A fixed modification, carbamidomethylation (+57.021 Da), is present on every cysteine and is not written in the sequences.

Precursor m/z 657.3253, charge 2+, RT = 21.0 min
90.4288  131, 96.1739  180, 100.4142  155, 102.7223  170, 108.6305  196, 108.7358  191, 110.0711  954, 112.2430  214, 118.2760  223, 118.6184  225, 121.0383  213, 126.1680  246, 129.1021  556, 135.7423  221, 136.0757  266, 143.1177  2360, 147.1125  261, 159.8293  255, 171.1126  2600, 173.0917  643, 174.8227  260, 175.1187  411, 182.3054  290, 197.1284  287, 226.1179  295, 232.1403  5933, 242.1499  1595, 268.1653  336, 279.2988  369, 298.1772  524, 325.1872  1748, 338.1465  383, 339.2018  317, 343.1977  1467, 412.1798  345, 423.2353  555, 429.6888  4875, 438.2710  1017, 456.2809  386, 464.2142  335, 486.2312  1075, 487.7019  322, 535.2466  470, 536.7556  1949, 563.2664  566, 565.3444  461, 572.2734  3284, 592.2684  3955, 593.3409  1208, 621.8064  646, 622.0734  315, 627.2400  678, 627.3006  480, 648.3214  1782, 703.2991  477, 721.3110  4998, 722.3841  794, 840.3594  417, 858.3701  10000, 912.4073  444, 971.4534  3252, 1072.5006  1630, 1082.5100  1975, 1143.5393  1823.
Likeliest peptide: AVATLHEGSTDGR
Match probability: 0.99
Runners-up: -
Molecular formula: C53H88N18O21; Monoisotopic mass: 1312.6371 Da; Mass error: -0.8 ppm; Bond coverage: 10 of 12; Organism: Prevotella intermedia; Observed mass: 1312.636 Da; Stretches of unproven order: S9-D11
Matched peaks: 110.0711 is imm. H | 143.1177 is a2 | 171.1126 is b2 | 173.0917 is int AT | 175.1187 is y1 | 232.1403 is y2 | 242.1499 is b3 | 325.1872 is b4-H2O | 343.1977 is b4 | 423.2353 is int ATLH | 429.6888 is y8(2+) | 438.2710 is b5-H2O | 456.2809 is b5 | 486.2312 is y9(2+) | 535.2466 is y5 | 536.7556 is y10(2+) | 563.2664 is y11-H2O(2+) | 565.3444 is a6 | 572.2734 is y11(2+) | 592.2684 is y6 | 593.3409 is b6 | 621.8064 is y12(2+) | 648.3214 is p-H2O(2+) | 703.2991 is y7-H2O | 721.3110 is y7 | 722.3841 is b7 | 840.3594 is y8-H2O | 858.3701 is y8 | 971.4534 is y9 | 1072.5006 is y10 | 1082.5100 is b11 | 1143.5393 is y11

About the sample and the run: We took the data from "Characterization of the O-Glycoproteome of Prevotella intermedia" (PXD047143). The sample under study is from Prevotella intermedia ATCC 25611 = DSM 20706. The protease used was trypsin. The mass spectrometer was Orbitrap Fusion Lumos.